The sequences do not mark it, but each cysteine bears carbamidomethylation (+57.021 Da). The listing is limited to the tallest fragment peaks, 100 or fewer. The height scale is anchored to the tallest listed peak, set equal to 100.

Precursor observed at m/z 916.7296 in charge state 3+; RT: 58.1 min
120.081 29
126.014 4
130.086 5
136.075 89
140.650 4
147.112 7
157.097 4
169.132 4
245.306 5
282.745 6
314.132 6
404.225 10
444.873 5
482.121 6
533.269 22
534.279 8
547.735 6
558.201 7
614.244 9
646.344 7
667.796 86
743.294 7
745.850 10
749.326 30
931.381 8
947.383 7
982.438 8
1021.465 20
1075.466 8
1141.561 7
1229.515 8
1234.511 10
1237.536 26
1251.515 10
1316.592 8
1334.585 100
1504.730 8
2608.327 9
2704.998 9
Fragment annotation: 147.112: y1; 404.225: y3; 533.269: y4; 646.344: y5; 1021.465: y8; 1237.536: y10; 1334.585: y11; 667.796: y11++; 749.326: y12++; 614.244: b6; 1251.515: b12; 130.086: y1-NH3; 1316.592: y11-H2O; 743.294: b7-H2O; 314.132: internal-PSE; 558.201: internal-PSEED; 120.081: imm F; 136.075: imm Y
Best match: EADPSNFANFSAYPSEEDMIEWAK (90%)
Formula: C122H170N28O43S
Protein's organism: Homo sapiens
Neutral mass: 2747.167 Da

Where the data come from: Taxon: Homo sapiens. The digesting enzyme was trypsin. Peptides were fragmented with HCD.